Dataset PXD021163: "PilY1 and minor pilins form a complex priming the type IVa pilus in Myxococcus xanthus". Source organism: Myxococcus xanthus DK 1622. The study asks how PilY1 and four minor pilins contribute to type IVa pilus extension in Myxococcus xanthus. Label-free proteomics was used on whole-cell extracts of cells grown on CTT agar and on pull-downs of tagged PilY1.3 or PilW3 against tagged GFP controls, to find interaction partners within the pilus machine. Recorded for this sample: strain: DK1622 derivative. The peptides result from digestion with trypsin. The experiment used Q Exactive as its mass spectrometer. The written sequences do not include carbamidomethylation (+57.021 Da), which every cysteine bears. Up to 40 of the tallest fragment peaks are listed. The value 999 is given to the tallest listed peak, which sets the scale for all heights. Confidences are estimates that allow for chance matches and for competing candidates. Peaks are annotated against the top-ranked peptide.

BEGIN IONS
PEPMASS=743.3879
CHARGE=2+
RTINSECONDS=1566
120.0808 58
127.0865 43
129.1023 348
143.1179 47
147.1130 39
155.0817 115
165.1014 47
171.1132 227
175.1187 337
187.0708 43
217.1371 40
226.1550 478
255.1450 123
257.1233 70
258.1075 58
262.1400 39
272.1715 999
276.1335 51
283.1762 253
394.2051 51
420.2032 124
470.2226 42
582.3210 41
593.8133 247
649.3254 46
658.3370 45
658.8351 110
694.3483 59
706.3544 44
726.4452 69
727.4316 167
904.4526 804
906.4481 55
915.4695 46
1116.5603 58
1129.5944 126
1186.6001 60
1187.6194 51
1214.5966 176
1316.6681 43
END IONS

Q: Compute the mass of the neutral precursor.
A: M = (m/z − 1.00728) × 2 = 1484.761 Da.

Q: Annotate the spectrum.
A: 175.1187 [y1+], 272.1715 [y2+], 706.3544 [y6+], 904.4526 [y8+], 1129.5944 [y10+], 1186.6001 [y11+], 593.8133 [y11++], 658.3370 [y12++], 171.1132 [b2+], 582.3210 [b6+], 1214.5966 [b12+], 255.1450 [y2-NH3+], 649.3254 [y12-H2O++], 143.1179 [a2+], 127.0865 [internal GP-CO], 155.0817 [internal GP], 187.0708 [internal EG], 226.1550 [internal PK], 258.1075 [internal AEG], 283.1762 [internal GPK], 120.0808 [Imm-F]

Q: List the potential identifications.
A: VAEGPKPTFTGEPR (99%)